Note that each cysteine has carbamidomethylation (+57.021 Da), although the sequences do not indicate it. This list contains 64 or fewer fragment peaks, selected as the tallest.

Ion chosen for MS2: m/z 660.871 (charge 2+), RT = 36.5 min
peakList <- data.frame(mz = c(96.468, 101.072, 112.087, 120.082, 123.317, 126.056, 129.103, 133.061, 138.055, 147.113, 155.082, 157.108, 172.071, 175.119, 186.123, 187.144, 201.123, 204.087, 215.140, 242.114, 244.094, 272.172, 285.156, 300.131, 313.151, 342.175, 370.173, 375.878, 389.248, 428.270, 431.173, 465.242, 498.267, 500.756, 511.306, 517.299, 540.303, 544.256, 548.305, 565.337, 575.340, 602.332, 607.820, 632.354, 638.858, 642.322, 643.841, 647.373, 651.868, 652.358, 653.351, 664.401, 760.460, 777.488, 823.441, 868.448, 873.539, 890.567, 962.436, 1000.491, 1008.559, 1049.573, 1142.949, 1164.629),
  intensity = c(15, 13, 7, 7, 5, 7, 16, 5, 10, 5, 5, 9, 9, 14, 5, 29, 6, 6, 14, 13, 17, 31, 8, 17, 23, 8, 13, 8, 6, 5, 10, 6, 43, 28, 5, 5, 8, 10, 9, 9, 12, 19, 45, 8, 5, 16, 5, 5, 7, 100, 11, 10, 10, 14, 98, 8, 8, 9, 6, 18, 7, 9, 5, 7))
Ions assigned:
y1+ +R	175.12
y2+ +P	272.17
y3+ +R	428.27
y4+ +H	565.34
y5+ +V	664.40
y6+ +L	777.49
y6++	389.25
y7+ +I	890.57
y8++ +M	511.31
y9++ +Q	575.34
y10++ +N	632.35
b2+ +GN	172.07
b3+ +Q	300.13
b4+ +M	431.17
b5+ +I	544.26
b9+	1049.57
y1-H2O+	157.11
y4-NH3+	548.31
y5-NH3+	647.37
y6-NH3+	760.46
y7-NH3+	873.54
precursor-H2O++	651.87
precursor-NH3++	652.36
immonium Q	101.07
immonium R-NH3	112.09
Sequence: GNQMILVHRPR
Certainty: 99%
Mods: none | Theoretical neutral mass: 1319.7245 Da | Protein match: Basement membrane-specific heparan sulfate proteoglycan core protein (WBGene00099475, A0A8R1YA67) | Position in protein: 1461-1471 | Precursor neutral mass: 1319.727 Da | Residues the ladder does not order: none

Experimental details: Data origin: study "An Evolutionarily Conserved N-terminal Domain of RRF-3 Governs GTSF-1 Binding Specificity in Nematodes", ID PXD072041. The study's record names Caenorhabditis briggsae and Pristionchus pacificus. The sample: material: whole animals (gravid adults); genotype: wild type; treatment: IgG control (rabbit IgG); time: adult; extract: immunoprecipitation. Protease: trypsin. The instrument was Q Exactive Plus, and the fragmentation method was HCD.